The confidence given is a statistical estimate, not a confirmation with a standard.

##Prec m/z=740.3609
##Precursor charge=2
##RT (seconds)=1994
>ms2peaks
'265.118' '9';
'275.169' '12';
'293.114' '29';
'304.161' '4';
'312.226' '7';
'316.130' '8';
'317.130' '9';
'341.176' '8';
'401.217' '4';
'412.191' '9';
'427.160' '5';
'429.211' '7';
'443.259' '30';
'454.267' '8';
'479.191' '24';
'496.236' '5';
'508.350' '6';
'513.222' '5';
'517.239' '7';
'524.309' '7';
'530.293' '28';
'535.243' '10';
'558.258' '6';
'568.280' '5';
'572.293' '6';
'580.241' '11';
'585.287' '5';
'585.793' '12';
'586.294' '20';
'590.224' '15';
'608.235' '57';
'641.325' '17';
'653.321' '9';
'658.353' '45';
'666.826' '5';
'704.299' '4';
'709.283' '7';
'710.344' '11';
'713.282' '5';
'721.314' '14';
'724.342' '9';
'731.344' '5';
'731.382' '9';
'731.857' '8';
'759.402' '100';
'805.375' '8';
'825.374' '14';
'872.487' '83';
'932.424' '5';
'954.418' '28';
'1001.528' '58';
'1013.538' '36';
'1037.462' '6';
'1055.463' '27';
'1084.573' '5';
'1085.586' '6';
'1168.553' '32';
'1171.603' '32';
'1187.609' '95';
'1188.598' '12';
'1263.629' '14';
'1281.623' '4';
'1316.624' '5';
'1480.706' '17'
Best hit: YEWELTQSPAGAK
Confidence in the match: 99%
Modified residues: none
Molecular formula: C67H98N16O22
Monoisotopic mass: 1478.7042 Da
Taxon: Caulobacter vibrioides
Order not shown by the fragments: Y1-E2, P9-A10, G11-K13
Interpreted peaks: 275.169 y3+; 443.259 y5+; 530.293 y6+; 658.353 y7+; 759.402 y8+; 872.487 y9+; 1001.528 y10+; 1187.609 y11+; 293.114 b2+; 479.191 b3+; 608.235 b4+; 721.314 b5+; 1037.462 b8+; 641.325 y7-NH3+; 585.793 y11-NH3++; 590.224 b4-H2O+; 932.424 b7-H2O+; 265.118 a2+; 580.241 a4+; 731.344 parent-H2O++; 731.857 parent-NH3++; 316.130 int. EW; 429.211 int. WEL; 558.258 int. EWEL
Likely interfering peptide: VVILTEDGSYVER (2+, m/z 740.39): 304.161 y2+; 312.226 b3+; 710.344 y6+; 825.374 y7+; 954.418 y8+; 1055.463 y9+; 1168.553 y10+

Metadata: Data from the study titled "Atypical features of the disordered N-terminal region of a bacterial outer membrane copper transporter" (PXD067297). The origin of the sample is Caulobacter vibrioides NA1000. Recorded for this sample: strain: NA1000; medium: PYE. The peptides result from digestion with trypsin. Instrument = timsTOF Pro.